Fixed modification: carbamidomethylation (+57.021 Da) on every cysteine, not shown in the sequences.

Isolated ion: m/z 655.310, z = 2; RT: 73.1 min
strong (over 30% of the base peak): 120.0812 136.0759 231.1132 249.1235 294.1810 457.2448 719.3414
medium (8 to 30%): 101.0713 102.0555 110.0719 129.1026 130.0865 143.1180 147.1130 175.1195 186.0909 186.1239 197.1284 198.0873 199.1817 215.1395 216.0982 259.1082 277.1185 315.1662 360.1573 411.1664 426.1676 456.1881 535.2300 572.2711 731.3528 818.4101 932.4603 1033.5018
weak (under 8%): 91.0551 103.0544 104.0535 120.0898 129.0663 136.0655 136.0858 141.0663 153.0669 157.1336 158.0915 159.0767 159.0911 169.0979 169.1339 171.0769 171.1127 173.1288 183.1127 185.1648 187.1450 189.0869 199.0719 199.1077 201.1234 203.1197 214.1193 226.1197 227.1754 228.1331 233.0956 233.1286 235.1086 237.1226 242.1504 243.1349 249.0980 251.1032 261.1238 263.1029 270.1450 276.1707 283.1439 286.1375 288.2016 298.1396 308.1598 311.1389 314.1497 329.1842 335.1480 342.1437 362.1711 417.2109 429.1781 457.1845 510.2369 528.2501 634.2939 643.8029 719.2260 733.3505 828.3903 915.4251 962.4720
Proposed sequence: EFTNVFDYFK [99%]
Cleavages seen: 8 of 9
Order taken from the database: E1-F2
Matched peaks:
ion	m/z
y1	147.1130
y2	294.1810
y3	457.2448
y4	572.2711
y5	719.3414
y6	818.4101
y7	932.4603
y8	1033.5018
b2	277.1185
y1-18	129.1026
y1-17	130.0865
y2-18	276.1707
y7-17	915.4251
b2-18	259.1082
b3-18	360.1573
a1	102.0555
a2	249.1235
internal NV-28	186.1239
internal TN-18	198.0873
internal NV	214.1193
internal TN	216.0982
internal FD-28	235.1086
internal FD	263.1029
internal YF-28	283.1439
internal YF	311.1389
internal TNV	315.1662
internal VFD	362.1711
internal FDY	426.1676
Imm-F	120.0812
Imm-Y	136.0759

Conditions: Enzyme: trypsin. Which fragmentation method? HCD.